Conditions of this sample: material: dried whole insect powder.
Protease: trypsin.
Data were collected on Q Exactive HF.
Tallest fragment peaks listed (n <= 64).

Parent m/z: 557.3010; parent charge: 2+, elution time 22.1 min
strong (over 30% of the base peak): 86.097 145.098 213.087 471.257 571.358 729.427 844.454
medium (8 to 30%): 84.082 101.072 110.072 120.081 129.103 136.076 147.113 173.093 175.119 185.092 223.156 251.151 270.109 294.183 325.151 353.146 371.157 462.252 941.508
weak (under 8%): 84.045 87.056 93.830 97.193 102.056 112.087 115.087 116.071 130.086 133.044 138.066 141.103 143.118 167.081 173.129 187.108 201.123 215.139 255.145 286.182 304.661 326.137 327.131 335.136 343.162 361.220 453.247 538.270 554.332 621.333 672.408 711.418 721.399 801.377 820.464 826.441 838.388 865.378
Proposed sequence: TAPDGTPISVR (firm)
Theoretical neutral mass: 1112.5826 Da | Cleavages seen: 7 of 10 | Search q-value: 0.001 | Observed mass: 1112.587 Da | Order not shown by the fragments: T1-A2, P7-I8, S9-V10
Labelled peaks: 471.257 (y9^2); 571.358 (y5); 844.454 (y8); 145.098 (a2); 729.427 (y7); 213.087 (int PD); 86.097 (immonium L/I); 941.508 (y9); 173.093 (b2); 371.157 (int PDGT); 175.119 (y1); 462.252 (y9-18^2); 185.092 (int PD-28); 270.109 (int PDG); 672.408 (y6); 826.441 (y8-18); 361.220 (y3); 286.182 (y5^2); 173.129 (int IS-28); 201.123 (int IS); 711.418 (y7-18); 112.087 (immonium R-17); 554.332 (y5-17); 187.108 (int SV)